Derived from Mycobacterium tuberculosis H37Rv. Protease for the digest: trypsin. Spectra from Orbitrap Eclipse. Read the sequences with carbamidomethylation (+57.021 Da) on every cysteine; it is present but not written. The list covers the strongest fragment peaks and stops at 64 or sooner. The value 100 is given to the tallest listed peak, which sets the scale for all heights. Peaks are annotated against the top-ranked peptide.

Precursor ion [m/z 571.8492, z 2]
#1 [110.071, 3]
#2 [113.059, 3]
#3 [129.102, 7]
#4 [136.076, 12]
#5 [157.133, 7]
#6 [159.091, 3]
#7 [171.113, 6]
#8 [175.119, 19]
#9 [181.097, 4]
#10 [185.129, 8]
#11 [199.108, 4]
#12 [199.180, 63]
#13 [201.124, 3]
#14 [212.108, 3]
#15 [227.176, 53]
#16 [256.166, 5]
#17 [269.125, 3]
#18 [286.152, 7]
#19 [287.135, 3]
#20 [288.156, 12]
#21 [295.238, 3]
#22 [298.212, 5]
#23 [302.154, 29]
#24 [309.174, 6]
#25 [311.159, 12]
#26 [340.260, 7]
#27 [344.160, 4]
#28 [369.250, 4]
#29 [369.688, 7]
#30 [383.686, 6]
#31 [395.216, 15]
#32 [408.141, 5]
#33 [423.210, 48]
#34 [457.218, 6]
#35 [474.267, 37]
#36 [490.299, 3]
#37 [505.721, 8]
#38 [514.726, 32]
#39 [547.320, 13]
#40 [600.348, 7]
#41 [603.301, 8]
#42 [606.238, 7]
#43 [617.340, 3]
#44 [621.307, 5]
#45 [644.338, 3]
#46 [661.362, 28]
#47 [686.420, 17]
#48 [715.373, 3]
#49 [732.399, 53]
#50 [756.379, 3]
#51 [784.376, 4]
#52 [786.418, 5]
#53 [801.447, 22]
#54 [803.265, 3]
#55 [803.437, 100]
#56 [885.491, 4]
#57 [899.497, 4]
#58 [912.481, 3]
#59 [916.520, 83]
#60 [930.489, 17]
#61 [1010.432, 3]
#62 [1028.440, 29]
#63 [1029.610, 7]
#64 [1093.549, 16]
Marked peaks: y1 at 175.119, y4 at 490.299, y5 at 547.320, y6 at 661.362, y7 at 732.399, y8 at 803.437, y9 at 916.520, y10 at 1029.610, b2 at 227.176, b3 at 340.260, y6-NH3 at 644.338, y7-NH3 at 715.373, y8-NH3 at 786.418, y9-NH3 at 899.497, a2 at 199.180, internal-IA-CO at 157.133, internal-IA at 185.129, internal-IAA at 256.166, internal-LIA at 298.212, internal-LIAA at 369.250
Proposed peptides:
1. ILIAANGTLTR, 99%
Molecular formula: C50H91N15O15 | Calculated mass: 1141.6819 Da | Neutral mass: 1141.684 Da | Residues the ladder does not order: T8-T10
Probable co-eluting peptide: REHPTYEDIVGLER/3 at m/z 571.96, with b2 at 286.152, b3 at 423.210, y4 at 474.267, b5 at 621.307, y6 at 686.420, b6 at 784.376, y7 at 801.447, y8 at 930.489, b8 at 1028.440, y9 at 1093.549